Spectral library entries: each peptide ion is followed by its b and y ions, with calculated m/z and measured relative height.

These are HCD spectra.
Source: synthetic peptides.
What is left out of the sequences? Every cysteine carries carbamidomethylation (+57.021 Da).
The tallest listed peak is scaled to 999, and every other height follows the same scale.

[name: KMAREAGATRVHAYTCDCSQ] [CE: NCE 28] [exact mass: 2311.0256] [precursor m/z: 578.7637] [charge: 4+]
mz	RelativeIntensity	annotation
147.08	918	y1
234.11	463	y2
460.58	51	b13(3+)
548.62	113	b15(3+)
601.96	53	b16(3+)
640.31	999	b17(3+)
654.85	116	b12(2+)
690.37	133	b13(2+)
693.65	243	b18(3+)
722.66	220	b19(3+)
771.90	129	b14(2+)
822.43	102	b15(2+)
959.95	197	b17(2+)

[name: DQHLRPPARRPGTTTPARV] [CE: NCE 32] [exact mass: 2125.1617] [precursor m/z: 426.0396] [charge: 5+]
mz	RelativeIntensity	annotation
118.09	42	y1
221.64	395	y4(2+)
244.09	49	b2
272.17	12	y5(2+)
274.19	49	y2
282.15	3	b7(3+)
325.67	48	b5(2+)
345.22	333	y3
373.21	23	y7(2+)
381.15	37	b3
404.57	12	y11(3+)
428.25	6	y12(3+)
442.28	999	y4
450.25	19	y9(2+)
460.60	83	y13(3+)
492.95	130	y14(3+)
494.94	20	b13(3+)
528.30	24	y10(2+)
528.62	37	b14(3+)
536.29	17	b9(2+)
543.32	45	y5
544.98	11	y15(3+)
562.30	44	b15(3+)
582.68	19	y16(3+)
644.37	17	y6

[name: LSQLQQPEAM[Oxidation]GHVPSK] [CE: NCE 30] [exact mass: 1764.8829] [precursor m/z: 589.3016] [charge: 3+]
mz	RelativeIntensity	annotation
147.11	291	y1
201.12	324	b2
234.14	124	y2
329.18	378	b3
331.20	985	y3
386.19	84	y7(2+)
430.27	58	y4
442.27	145	b4
534.76	999	y10(2+)
570.32	83	b5
598.79	94	y11(2+)
624.35	103	y6
662.82	230	y12(2+)
719.36	434	y13(2+)
771.38	125	y7
783.39	124	y14(2+)
826.91	123	y15(2+)
842.42	146	y8
1068.51	529	y10

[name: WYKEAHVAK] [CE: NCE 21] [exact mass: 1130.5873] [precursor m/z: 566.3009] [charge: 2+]
mz	RelativeIntensity	annotation
147.11	170	y1
218.15	298	y2
317.22	101	y3
350.15	451	b2
391.73	225	y7(2+)
454.28	89	y4
457.73	63	b7(2+)
473.26	192	y8(2+)
478.24	36	b3
493.25	272	b8(2+)
525.31	212	y5
607.29	93	b4
654.36	390	y6
678.32	42	b5
782.45	999	y7
815.38	104	b6
914.45	269	b7
945.52	229	y8
985.49	193	b8

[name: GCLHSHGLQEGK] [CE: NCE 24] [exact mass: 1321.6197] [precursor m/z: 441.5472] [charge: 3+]
mz	RelativeIntensity	annotation
147.11	51	y1
204.13	230	y2
218.06	306	b2
316.17	16	y6(2+)
331.14	19	b3
346.65	154	b6(2+)
375.16	83	b7(2+)
384.70	39	y7(2+)
428.22	194	y8(2+)
431.70	85	b8(2+)
461.24	77	y4
468.20	40	b4
495.73	163	b9(2+)
496.75	597	y9(2+)
553.29	999	y10(2+)
560.25	295	b10(2+)
574.32	68	y5
588.76	106	b11(2+)
631.34	271	y6
633.31	53	y11(2+)
692.29	18	b6
749.31	21	b7
768.40	65	y7
855.43	159	y8
862.40	44	b8

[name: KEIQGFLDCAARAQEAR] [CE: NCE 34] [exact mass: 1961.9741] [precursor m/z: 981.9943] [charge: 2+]
mz	RelativeIntensity	annotation
175.12	671	y1
246.16	999	y2
258.14	91	b2
371.23	174	b3
375.20	102	y3
499.29	83	b4
503.26	83	y4
516.75	704	y9(2+)
574.29	238	y5
703.38	81	b6
704.34	162	y12(2+)
732.85	145	y13(2+)
796.88	149	y14(2+)
853.43	764	y15(2+)
894.94	99	b16(2+)
917.95	205	y16(2+)
931.49	430	b8
1032.50	385	y9

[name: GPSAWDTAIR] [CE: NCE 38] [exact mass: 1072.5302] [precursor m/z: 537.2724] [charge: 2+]
mz	RelativeIntensity	annotation
155.08	491	b2
175.12	346	y1
242.11	342	b3
288.20	64	y2
313.15	62	b4
359.24	93	y3
460.29	892	y4
499.23	12	b5
508.76	24	y9(2+)
575.31	704	y5
614.26	27	b6
761.39	999	y6
832.43	565	y7
919.46	922	y8

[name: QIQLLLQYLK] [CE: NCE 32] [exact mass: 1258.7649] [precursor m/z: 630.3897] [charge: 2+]
mz	RelativeIntensity	annotation
147.11	492	y1
242.15	613	b2
260.20	256	y2
370.21	199	b3
423.26	310	y3
483.29	111	b4
551.32	225	y4
664.40	999	y5
777.49	557	y6
890.57	496	y7
1018.63	421	y8
1131.71	93	y9

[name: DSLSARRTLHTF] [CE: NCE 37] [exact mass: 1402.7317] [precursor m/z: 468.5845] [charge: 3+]
mz	RelativeIntensity	annotation
166.09	999	y1
203.07	210	b2
267.13	498	y2
316.15	31	b3
393.71	97	b7(2+)
444.24	237	b8(2+)
500.78	432	b9(2+)
501.29	196	y8(2+)
544.80	270	y9(2+)
569.31	865	b10(2+)
601.34	295	y10(2+)
619.83	81	b11(2+)
644.86	229	y11(2+)
1000.55	113	b9
1001.56	45	y8

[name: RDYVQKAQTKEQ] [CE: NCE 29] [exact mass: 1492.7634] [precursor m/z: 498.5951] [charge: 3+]
mz	RelativeIntensity	annotation
147.08	363	y1
267.64	38	b4(2+)
272.14	88	b2
276.12	64	y2
317.16	21	y5(2+)
331.67	31	b5(2+)
352.68	55	y6(2+)
395.71	45	b6(2+)
404.21	161	y3
416.73	259	y7(2+)
431.23	489	b7(2+)
435.20	282	b3
480.76	38	y8(2+)
495.26	95	b8(2+)
505.26	433	y4
534.27	871	b4
545.79	86	b9(2+)
609.83	285	b10(2+)
611.82	52	y10(2+)
633.32	380	y5
662.33	999	b5
669.34	42	y11(2+)
674.35	420	b11(2+)
704.36	651	y6
790.42	241	b6
832.45	223	y7
861.46	36	b7
960.51	25	y8
989.52	31	b8
1090.56	16	b9

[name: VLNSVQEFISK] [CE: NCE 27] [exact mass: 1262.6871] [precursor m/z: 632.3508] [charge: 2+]
mz	RelativeIntensity	annotation
147.11	28	y1
213.16	438	b2
234.14	176	y2
327.20	113	b3
347.23	71	y3
414.23	65	b4
425.74	12	y7(2+)
469.25	14	y8(2+)
494.30	91	y4
513.30	29	b5
526.27	94	y9(2+)
582.82	94	y10(2+)
623.34	165	y5
641.36	10	b6
751.40	436	y6
770.40	11	b7
850.47	228	y7
917.47	14	b8
937.50	350	y8
1030.56	11	b9
1051.54	999	y9
1164.63	71	y10